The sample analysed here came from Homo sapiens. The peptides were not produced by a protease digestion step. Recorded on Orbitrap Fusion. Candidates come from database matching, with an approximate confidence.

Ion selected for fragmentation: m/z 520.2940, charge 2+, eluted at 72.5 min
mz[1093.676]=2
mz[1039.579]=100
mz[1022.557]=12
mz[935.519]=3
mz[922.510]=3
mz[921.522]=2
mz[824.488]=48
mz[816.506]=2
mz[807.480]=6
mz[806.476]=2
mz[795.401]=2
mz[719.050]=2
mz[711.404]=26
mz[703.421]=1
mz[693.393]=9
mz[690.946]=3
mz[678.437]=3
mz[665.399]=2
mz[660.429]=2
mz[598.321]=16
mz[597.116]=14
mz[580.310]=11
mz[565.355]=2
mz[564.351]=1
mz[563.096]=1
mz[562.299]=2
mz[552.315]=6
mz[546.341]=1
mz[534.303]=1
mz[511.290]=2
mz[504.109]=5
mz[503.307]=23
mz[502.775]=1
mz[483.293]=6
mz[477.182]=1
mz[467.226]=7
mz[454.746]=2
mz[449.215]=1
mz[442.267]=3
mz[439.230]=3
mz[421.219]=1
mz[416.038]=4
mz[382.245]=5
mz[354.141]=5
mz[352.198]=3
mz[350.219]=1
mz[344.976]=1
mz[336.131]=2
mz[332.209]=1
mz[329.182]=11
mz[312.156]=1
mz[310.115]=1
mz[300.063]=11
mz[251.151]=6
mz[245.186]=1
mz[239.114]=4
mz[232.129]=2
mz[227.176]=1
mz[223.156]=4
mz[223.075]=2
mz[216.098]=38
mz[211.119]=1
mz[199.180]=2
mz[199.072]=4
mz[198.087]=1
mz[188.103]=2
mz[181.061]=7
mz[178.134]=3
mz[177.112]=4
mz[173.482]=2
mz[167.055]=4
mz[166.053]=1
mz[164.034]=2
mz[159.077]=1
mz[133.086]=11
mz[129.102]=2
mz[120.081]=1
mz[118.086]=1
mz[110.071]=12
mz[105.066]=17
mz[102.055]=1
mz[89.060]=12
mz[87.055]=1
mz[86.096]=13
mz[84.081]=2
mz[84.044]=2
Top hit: SQLIDTHLL, 0.99
Mass error: +2.4 ppm | Backbone bonds with an ion: 7 of 8 | Source protein: Protein PRRC2C (PRRC2C, Q9Y520) | Residues: 2536-2544 | Neutral mass: 1038.573 Da
Explained peaks: 84.044 = Q-NH3 immonium, 86.096 = L/I immonium, 110.071 = H immonium, 188.103 = a2, 198.087 = b2-H2O, 199.072 = b2-NH3, 216.098 = b2, 227.176 = y2-H2O, 245.186 = y2, 312.156 = b3-NH3, 329.182 = b3, 336.131 = int(DTH-H2O), 352.198 = int(THL), 354.141 = int(DTH), 382.245 = y3, 442.267 = b4, 454.746 = b8^2, 467.226 = int(IDTH), 483.293 = y4, 511.290 = p-H2O^2, 580.310 = y5-H2O, 598.321 = y5, 693.393 = y6-H2O, 711.404 = y6, 795.401 = b7, 806.476 = y7-H2O, 824.488 = y7, 935.519 = y8-NH3, 1039.579 = p